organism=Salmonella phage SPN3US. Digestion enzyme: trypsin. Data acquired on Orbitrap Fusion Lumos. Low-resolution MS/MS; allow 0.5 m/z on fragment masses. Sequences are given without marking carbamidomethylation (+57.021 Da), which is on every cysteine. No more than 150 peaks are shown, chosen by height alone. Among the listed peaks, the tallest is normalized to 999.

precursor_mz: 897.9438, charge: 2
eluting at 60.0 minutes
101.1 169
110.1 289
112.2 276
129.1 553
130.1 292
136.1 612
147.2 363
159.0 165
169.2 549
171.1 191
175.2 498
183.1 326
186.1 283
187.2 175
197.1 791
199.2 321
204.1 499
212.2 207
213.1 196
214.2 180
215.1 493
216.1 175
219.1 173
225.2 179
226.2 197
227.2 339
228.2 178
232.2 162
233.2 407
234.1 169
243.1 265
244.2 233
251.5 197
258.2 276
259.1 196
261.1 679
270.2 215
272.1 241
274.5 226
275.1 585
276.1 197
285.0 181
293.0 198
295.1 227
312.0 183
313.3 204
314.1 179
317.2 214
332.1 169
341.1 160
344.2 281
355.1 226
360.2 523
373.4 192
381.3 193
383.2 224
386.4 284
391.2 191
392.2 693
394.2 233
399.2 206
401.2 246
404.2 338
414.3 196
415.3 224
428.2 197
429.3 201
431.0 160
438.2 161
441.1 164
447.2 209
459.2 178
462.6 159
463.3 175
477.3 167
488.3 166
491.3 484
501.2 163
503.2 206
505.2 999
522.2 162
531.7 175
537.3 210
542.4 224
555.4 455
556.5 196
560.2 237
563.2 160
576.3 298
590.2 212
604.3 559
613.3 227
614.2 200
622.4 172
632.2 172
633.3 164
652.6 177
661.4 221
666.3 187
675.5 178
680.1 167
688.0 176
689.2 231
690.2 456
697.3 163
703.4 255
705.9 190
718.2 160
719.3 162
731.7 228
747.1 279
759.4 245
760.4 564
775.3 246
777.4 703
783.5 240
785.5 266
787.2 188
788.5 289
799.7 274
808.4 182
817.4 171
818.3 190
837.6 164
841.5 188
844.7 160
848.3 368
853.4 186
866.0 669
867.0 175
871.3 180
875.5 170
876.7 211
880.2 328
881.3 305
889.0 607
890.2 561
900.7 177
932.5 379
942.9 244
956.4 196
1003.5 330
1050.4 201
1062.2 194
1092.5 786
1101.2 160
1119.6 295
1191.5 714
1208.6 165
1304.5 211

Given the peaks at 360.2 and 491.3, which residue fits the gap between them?
For a gap of 131.1, the match is methionine (M), with residue mass 131.0.

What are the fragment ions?
b2 197.1
y10 1092.5
y11 1191.5
imm Y 136.1
precursor-H2O²⁺ 889.0
y3 275.1
y7 760.4
b5 604.3
y1-H2O 129.1
a2 169.2
b3 360.2
y2 204.1
b4 491.3
y9 932.5
y15²⁺ 848.3
y1 147.2
y4 404.2
a5 576.3
y2-H2O 186.1
y3-NH3 258.2
b6 703.4
y5 503.2
y8 875.5
a3 332.1

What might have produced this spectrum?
{"VPYMLVCGDKEVEAGK": "99%"}

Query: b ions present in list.
b2, b3, b4, b5 and b6.

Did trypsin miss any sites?
1 (after K10).

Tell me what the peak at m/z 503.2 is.
The peak at m/z 503.2 is y5: the last 5 residues (VEAGK), charge 1+.